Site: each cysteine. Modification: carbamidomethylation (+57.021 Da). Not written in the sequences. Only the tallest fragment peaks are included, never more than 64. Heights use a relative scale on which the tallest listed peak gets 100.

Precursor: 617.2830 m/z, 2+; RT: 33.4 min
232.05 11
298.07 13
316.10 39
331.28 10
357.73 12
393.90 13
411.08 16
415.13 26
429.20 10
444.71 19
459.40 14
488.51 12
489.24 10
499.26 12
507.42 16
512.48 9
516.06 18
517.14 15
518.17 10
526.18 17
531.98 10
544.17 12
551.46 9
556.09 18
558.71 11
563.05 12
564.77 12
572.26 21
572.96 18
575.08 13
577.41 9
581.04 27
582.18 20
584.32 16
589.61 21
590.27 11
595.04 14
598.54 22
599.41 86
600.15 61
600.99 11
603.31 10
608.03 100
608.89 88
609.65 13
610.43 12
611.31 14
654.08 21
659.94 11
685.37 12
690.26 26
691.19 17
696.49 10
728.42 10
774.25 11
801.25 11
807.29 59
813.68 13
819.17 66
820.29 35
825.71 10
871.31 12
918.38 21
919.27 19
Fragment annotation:
232.05 → y2
331.28 → y3
690.26 → y6
819.17 → y7
918.38 → y8
316.10 → b3
415.13 → b4
544.17 → b5
774.25 → b7
801.25 → y7-H2O
298.07 → b3-H2O
526.18 → b5-H2O
608.03 → parent-H2O^2+
820.29 → y7 isotope
First choice: N(+0.98)SLVEDDEVGR (confidence 98%)
Modifications: deamidation on N1
Elemental formula: C49H80N14O23
Calculated monoisotopic mass: 1232.5521 Da
Precursor error: -0.5 ppm
Matched intensity: 30%
Backbone bonds with an ion: 6 of 10
Precursor neutral mass: 1232.551 Da
Order not shown by the fragments: N1-L3, G10-R11

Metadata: Protease for the digest: trypsin. Ion dissociation was performed by CID. The fragment scans are low resolution (about ±0.5 m/z).